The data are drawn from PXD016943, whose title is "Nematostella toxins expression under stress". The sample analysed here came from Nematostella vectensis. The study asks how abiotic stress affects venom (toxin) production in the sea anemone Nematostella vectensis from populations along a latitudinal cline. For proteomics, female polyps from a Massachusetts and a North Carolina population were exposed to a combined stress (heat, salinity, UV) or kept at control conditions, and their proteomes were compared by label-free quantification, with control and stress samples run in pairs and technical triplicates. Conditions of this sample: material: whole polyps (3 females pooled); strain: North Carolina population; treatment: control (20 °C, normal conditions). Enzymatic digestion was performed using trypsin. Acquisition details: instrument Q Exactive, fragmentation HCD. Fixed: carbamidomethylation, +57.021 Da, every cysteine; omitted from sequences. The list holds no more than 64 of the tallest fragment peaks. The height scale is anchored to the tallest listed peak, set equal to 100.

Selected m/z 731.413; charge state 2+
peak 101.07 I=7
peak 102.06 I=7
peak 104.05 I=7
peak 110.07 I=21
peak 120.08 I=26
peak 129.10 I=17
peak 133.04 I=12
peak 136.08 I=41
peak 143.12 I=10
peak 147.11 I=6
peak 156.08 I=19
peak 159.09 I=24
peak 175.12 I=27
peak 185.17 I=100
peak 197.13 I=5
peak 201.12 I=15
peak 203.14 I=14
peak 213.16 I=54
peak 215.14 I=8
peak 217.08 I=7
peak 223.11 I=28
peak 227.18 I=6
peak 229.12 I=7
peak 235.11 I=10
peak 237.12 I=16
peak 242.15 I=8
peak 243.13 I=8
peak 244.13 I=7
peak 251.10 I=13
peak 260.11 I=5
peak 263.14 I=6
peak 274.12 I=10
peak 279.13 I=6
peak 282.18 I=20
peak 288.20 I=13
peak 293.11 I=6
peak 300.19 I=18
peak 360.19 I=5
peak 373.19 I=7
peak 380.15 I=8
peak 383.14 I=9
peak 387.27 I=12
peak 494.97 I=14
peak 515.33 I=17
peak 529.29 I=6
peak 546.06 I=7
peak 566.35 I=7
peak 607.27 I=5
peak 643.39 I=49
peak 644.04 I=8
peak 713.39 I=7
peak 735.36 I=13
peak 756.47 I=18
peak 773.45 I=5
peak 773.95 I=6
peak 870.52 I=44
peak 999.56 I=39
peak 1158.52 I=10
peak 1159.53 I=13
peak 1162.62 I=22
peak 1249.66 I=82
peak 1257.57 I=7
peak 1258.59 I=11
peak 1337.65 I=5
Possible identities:
1. VLSYENIQQVIR - near certain
Modifications: none
Elemental formula: C65H108N18O20
Calculated mass: 1460.7987 Da
Bond coverage: 10 of 11
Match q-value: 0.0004
Source protein: alanine transaminase (NEMVEDRAFT_v1g236165, A7T0S1)
Position in protein: 249-260
Residues the ladder does not order: V1-L2
Peak labels: {"175.12": "y1", "288.20": "y2", "387.27": "y3", "515.33": "y4", "643.39": "y5", "756.47": "y6", "870.52": "y7", "999.56": "y8", "1162.62": "y9", "1249.66": "y10", "213.16": "b2", "300.19": "b3", "282.18": "b3-H2O", "185.17": "a2", "201.12": "int(LS)", "223.11": "int(SY-CO)", "242.15": "int(IQ)", "251.10": "int(SY)", "293.11": "int(YE)", "380.15": "int(SYE)", "101.07": "imm. Q", "102.06": "imm. E", "136.08": "imm. Y"}